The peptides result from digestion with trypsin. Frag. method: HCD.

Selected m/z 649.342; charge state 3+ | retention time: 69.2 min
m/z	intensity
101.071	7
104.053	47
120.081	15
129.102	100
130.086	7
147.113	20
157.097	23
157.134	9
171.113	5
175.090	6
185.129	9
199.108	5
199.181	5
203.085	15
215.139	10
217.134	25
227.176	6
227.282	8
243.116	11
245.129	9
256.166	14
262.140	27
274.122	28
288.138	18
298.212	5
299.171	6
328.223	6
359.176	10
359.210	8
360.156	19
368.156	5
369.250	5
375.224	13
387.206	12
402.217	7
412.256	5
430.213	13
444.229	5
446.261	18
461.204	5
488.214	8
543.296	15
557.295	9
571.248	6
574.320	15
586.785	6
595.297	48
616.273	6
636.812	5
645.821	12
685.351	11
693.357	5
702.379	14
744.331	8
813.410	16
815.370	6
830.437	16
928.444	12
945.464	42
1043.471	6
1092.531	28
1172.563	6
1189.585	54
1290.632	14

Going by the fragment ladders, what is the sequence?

The precursor ion (m/z 649.342, charge 3+) has a neutral mass of 1945.004 Da.

y series, read from the C-terminus, beginning at water plus a proton (19.018):
y1 147.113: +128.095 = K
y2 262.140: +115.027 = D
y3 375.224: +113.084 = L/I
y4 446.261: +71.037 = A
y5 574.320: +128.059 = Q
y6 702.379: +128.059 = Q
y7 830.437: +128.058 = Q
y8 945.464: +115.027 = D
y9 1092.531: +147.067 = F
y10 1189.585: +97.054 = P
y11 1290.632: +101.047 = T
Last y ion to whole peptide (MH+): 655.38 = an open gap

Starting from a proton (1.007), the b series reads from the N-terminus:
b? 157.097: +156.090 = maybe R, or G + V; order not shown
b? 288.138: +131.041 = M
b? 359.176: +71.038 = A
b? 430.213: +71.037 = A
b? 543.296: +113.083 = L/I

b 543.296 plus y 1290.632 differs from the neutral mass plus two protons by 113.09 = L/I

Reading, N- to C-terminus: [156.090 Da]MAALLTPFDQQQALDK (unresolved stretches are given as masses). Read L as L or I.

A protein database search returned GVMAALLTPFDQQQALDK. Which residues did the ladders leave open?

- GV: calculated 156.090, observed 156.090
Its calculated mass is 1944.998 Da, and the precursor gives 1945.004.

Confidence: high
Explained peaks:
* 129.102 = a2+
* 1189.585 = y10+
* 595.297 = y10++
* 104.053 = M immonium
* 945.464 = y8+
* 1092.531 = y9+
* 274.122 = internal MAA
* 262.140 = y2+
* 217.134 = internal PF-CO
* 157.097 = b2+
* 147.113 = y1+
* 360.156 = internal PFD
* 288.138 = b3+
* 446.261 = y4+
* 813.410 = y7-NH3+
* 830.437 = y7+
* 574.320 = y5+
* 120.081 = F immonium
* 543.296 = b6+
* 203.085 = internal MA
* 256.166 = internal AAL
* 702.379 = y6+
* 1290.632 = y11+
* 430.213 = b5+
* 375.224 = y3+
* 387.206 = internal MAAL
* 928.444 = y8-NH3+
* 645.821 = y11++
* 685.351 = y6-NH3+
* 359.176 = b4+
* 215.139 = internal LT
* 557.295 = y5-NH3+
* 245.129 = internal PF
* 157.134 = internal AL-CO
* 185.129 = internal AL
* 488.214 = internal PFDQ
* 744.331 = internal PFDQQQ
* 101.071 = Q immonium
* 402.217 = a5+
* 130.086 = y1-NH3+
* 175.090 = internal MA-CO
* 586.785 = y10-NH3++
* 616.273 = internal PFDQQ
* 227.176 = internal LL
* 1172.563 = y10-NH3+
* 328.223 = internal LLT
* 369.250 = internal AALL
* 199.108 = internal TP
* 461.204 = internal TPFD
* 298.212 = internal ALL
* 199.181 = internal LL-CO
* 171.113 = internal TP-CO
* 636.812 = y11-H2O++
* 693.357 = y12-H2O++